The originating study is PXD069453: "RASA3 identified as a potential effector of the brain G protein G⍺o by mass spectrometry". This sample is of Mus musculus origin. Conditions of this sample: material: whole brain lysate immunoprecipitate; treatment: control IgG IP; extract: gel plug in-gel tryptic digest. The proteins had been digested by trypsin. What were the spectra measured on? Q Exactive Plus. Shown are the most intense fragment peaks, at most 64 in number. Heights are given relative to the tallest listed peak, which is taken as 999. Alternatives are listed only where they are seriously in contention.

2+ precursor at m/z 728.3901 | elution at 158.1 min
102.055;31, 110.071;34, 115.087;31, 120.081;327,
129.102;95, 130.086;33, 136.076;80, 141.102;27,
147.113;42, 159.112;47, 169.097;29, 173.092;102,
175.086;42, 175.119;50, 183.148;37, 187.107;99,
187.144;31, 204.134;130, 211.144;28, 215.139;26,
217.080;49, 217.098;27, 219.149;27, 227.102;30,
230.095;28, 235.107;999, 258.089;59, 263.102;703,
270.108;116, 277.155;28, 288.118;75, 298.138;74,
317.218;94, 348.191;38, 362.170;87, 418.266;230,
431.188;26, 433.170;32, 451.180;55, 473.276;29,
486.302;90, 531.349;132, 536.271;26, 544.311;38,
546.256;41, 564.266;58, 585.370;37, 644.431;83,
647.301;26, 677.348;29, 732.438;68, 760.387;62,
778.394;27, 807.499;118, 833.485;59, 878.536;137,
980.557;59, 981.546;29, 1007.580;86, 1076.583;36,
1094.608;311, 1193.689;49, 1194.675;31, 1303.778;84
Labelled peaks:
* 147.113 = y1
* 204.134 = y2
* 317.218 = y3
* 418.266 = y4
* 531.349 = y5
* 644.431 = y6
* 807.499 = y7
* 878.536 = y8
* 1007.580 = y9
* 1094.608 = y10
* 263.102 = b2
* 362.170 = b3
* 129.102 = y1-H2O
* 130.086 = y1-NH3
* 187.107 = y2-NH3
* 431.188 = b4-H2O
* 235.107 = a2
* 187.144 = internal IT-CO
* 215.139 = internal IT
* 217.080 = internal SE
* 270.108 = internal SEA-H2O
* 277.155 = internal YL
* 288.118 = internal SEA
* 348.191 = internal AYL
* 451.180 = internal SEAY
* 102.055 = Imm-E
* 120.081 = Imm-F
* 136.076 = Imm-Y
Possible sequences:
1. DFVSEAYLITLGK (0.50)
2. DFVSEAYLLTLGK (0.50)
I/L variants: identical fragment masses.
Further peaks fit a co-eluting peptide: VSPGDPEAKPLIFTFVPTLR/3 at m/z 728.74, with y1 175.119, y4 486.302, y5 585.370, y6 732.438, y7 833.485, y8 980.557, y11 1303.778